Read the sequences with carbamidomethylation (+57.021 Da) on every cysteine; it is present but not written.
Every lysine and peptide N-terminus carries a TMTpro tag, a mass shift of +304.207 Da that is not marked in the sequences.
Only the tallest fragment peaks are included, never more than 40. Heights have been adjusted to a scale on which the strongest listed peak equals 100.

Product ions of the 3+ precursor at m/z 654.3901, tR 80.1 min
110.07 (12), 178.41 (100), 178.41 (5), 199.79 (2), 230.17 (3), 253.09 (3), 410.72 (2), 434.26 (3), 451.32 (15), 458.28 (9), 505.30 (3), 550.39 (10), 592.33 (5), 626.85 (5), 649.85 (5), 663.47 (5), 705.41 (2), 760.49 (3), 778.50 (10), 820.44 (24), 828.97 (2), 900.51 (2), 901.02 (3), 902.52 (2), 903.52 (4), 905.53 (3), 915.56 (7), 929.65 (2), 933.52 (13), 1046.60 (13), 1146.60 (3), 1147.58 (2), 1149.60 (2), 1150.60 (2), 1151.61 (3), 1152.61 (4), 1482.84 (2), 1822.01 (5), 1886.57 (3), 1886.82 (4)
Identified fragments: 451.32 (y1), 550.39 (y2), 663.47 (y3), 778.50 (y4), 915.56 (y5), 458.28 (y5++), 434.26 (b1), 505.30 (b2), 592.33 (b3), 705.41 (b4), 820.44 (b5), 933.52 (b6), 1046.60 (b7), 649.85 (b9++), 760.49 (y4-H2O), 905.53 (a6), 253.09 (HS(+27.99) internal), 110.07 (imm(H))
Interpretation: EASIDILHS(+27.99)IVK [90%]
Modified residues: formylation on S9
Theoretical neutral mass: 1960.1490 Da
Precursor mass error: -0.3 ppm
Intensity explained: 47%
Source protein: 26S proteasome non-ATPase regulatory subunit 11 (PSMD11, O00231)
Location: 21-32
Precursor neutral mass: 1960.148 Da
Order not shown by the fragments: none

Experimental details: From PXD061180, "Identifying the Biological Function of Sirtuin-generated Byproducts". The sample was taken from Homo sapiens. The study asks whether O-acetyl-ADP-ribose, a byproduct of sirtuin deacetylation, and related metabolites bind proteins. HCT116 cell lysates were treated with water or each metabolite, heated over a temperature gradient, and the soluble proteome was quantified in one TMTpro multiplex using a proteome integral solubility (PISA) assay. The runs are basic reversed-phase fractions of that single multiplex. Sample conditions: strain: HCT116; material: cell lysate; extract: soluble fraction after 48-58 °C heat gradient; multiplexed treatments: water control, O-acetyl-ADP-ribose, ADP-ribose, nicotinamide, NAD, AMP (1 mM each). The protein sample was treated with trypsin for digestion. Instrument: Orbitrap Fusion Lumos, HCD.